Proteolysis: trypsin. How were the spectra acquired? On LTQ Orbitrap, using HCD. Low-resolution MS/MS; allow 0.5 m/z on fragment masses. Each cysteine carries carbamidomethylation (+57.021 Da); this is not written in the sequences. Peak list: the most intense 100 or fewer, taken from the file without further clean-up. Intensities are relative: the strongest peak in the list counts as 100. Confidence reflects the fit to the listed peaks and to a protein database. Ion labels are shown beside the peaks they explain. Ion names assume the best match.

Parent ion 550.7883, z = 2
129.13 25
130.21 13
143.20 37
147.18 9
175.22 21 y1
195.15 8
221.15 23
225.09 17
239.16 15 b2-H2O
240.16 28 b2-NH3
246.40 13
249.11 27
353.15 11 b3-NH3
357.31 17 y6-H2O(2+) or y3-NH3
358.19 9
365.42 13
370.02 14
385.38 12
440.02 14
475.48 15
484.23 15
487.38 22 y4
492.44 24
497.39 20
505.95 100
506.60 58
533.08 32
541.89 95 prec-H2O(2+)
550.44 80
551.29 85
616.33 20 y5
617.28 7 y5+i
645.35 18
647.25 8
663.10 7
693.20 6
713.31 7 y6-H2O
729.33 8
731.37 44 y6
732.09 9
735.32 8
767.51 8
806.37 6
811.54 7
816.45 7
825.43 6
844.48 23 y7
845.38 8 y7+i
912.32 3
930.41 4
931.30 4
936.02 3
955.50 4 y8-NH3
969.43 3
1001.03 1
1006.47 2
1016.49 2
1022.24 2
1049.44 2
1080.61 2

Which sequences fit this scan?
QQLDELQAR, confident

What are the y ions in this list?
y1, y4, y5, y6 and y7.